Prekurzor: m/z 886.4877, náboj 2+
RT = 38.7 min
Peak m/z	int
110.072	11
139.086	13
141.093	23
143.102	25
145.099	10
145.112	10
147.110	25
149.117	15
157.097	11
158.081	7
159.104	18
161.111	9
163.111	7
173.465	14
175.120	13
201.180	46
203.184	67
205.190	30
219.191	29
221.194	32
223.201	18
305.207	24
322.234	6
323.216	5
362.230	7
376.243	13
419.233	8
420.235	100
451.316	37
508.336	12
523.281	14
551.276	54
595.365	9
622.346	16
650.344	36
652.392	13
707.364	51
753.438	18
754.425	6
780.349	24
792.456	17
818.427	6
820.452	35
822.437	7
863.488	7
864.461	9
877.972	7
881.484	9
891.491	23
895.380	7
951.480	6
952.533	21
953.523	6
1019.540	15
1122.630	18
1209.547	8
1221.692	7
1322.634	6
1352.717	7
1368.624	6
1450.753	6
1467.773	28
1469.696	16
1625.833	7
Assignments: 451.316 y(1) +K[+304.2054] | 508.336 y(2) +G | 595.365 y(3) +S | 652.392 y(4) +G | 753.438 y(5) +T | 881.484 y(6) +Q | 952.533 y(7) +A | 1122.630 y(9) +GI | 1221.692 y(10) +V | 1352.717 y(11) +M | 420.235 b(1) +[+304.2054]-D | 551.276 b(2) +M | 650.344 b(3) +V | 707.364 b(4) +G | 820.452 b(5) +I | 891.491 b(6) +A | 1019.540 b(7) +Q | 863.488 y(6)-H2O | 864.461 y(6)-NH3 | 523.281 a(2) | 622.346 a(3) | 792.456 a(5) | 877.972 precursor-NH3^2 | 157.097 VG internal
Top hit: [+304.2054]-DMVGIAQTGSGK[+304.2054] [0.99]
Modified residues: an iTRAQ 8-plex tag on the N-terminus and an iTRAQ 8-plex tag on K12 | Calculated monoisotopic mass: 1770.9759 Da | Matched intensity: 47% | Bond coverage: 11 of 11 | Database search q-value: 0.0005 | Order not shown by the fragments: none

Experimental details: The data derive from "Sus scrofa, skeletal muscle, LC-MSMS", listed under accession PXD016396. Sample: Sus scrofa domesticus. The sample: run type: fraction series; strain: Duroc x Landrace x Large White crossbred; material: longissimus dorsi skeletal muscle; multiplexed diets: control (1.31% lysine), lysine deficiency (0.83% lysine), lysine rescue, pooled reference; fraction: 14. Protein digestion was performed with trypsin. MS instrument: Orbitrap Fusion | fragmentation: HCD.